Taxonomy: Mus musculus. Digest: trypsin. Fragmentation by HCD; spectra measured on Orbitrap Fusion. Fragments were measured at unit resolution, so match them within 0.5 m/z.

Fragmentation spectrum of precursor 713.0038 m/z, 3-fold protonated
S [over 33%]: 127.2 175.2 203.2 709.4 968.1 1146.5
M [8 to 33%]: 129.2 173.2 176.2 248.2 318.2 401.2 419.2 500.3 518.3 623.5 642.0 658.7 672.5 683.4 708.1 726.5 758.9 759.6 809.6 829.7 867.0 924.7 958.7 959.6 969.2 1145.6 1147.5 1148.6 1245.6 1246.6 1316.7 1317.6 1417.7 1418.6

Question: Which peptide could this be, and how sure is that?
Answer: AMSDDTVTAVCCTLHEVITK
How sure: confident

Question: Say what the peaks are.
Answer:
| m/z | ion |
|---|---|
| 175.2 | a2 |
| 968.1 | y18++ |
| 709.4 | y13++ |
| 203.2 | b2 |
| 1146.5 | y10 |
| 1417.7 | y13 |
| 1245.6 | y11 |
| 1147.5 | y10 iso1 |
| 867.0 | y16++ |
| 809.6 | y15++ |
| 1418.6 | y13 iso1 |
| 1316.7 | y12 |
| 248.2 | y2 |
| 1246.6 | y11 iso1 |
| 924.7 | y17++ |
| 758.9 | y14++ |
| 726.5 | y6 |
| 623.5 | y11++ |
| 1317.6 | y12 iso1 |
| 129.2 | y1-H2O |
| 658.7 | y12++ |

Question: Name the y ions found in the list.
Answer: y2, y6, y10, y11, y12, y13, y14, y15, y16, y17 and y18.

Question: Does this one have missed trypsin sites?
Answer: None.